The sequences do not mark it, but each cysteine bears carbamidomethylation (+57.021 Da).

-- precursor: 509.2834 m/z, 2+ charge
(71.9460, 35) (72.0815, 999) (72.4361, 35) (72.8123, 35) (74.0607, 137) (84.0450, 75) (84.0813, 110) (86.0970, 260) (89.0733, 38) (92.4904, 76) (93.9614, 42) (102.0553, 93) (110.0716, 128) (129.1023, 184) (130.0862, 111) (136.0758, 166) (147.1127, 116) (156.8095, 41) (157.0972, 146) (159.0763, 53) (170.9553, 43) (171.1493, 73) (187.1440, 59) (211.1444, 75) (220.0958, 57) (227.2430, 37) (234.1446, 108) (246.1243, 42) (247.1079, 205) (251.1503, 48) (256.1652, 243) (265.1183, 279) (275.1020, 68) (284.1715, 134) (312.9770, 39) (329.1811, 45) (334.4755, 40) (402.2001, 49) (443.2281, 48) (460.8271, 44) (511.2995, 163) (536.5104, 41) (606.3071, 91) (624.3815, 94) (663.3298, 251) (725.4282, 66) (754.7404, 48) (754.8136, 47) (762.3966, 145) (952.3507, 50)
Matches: {"VGVVGGSDLSK": 0.99}
Modifications: none | Elemental formula: C43H76N12O16 | Precursor error: +2.0 ppm | Share of listed intensity explained: 49% | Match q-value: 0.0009 | From protein: Phosphomannomutase (PMM2, A0A671UVY5) | Residues the ladder does not order: V1-G2, G6-L9
Annotation: y1 +K at 147.1127 | y2 +S at 234.1446 | y6 at 606.3071 | y7 +G at 663.3298 | y8 +V at 762.3966 | b2 +VG at 157.0972 | b3 +V at 256.1652 | y1-NH3 at 130.0862 | a2 at 129.1023 | immonium V at 72.0815 | immonium K-NH3 at 84.0813 | immonium L/I at 86.0970

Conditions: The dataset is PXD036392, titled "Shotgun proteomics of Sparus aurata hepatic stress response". Species of origin: Sparus aurata. Sample conditions: material: liver; trial: net handling; time: 45 days. Protease for the digest: trypsin. Instrument | Q Exactive.